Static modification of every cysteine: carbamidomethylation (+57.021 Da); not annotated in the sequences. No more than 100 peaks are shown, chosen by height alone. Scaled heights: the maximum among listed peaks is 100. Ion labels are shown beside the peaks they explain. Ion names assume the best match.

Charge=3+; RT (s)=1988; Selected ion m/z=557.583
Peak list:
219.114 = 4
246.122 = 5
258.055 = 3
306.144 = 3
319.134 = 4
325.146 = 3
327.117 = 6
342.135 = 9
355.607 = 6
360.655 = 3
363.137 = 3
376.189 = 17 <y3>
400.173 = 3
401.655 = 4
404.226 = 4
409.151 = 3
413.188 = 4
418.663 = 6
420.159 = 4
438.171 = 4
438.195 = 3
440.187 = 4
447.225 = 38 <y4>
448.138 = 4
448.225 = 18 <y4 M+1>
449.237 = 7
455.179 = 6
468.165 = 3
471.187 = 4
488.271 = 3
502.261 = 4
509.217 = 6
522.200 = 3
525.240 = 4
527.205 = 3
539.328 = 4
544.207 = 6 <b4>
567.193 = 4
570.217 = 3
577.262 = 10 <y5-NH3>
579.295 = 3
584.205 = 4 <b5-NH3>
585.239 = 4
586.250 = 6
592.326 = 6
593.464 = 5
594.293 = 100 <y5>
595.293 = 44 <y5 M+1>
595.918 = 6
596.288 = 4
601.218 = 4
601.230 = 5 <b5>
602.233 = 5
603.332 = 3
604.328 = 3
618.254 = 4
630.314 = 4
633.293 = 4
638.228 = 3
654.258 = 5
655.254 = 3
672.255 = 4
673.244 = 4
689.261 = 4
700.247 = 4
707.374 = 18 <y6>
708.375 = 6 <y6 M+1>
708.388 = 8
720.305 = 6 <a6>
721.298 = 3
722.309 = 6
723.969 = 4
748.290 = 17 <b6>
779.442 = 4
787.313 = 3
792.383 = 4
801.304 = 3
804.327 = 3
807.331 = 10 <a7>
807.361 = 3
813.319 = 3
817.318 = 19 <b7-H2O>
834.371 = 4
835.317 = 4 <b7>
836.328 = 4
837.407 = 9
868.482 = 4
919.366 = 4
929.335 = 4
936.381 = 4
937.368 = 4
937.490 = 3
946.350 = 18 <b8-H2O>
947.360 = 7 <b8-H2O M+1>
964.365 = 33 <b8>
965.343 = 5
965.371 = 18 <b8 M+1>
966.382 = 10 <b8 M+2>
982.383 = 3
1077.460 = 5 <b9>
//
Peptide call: YQDHGFSEIFANSR - 99%
PTMs: none
Chemical formula: C74H103N21O24
Monoisotopic mass: 1669.7485 Da
Matched intensity: 56%
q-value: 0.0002
Order not fixed by the main ion series: Y1-H4, N12-R14

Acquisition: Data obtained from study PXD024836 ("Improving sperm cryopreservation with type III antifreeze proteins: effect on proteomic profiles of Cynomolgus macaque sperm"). The sample: organism: Macaca fascicularis; material: sperm. Enzyme: trypsin. Instrument: timsTOF Pro.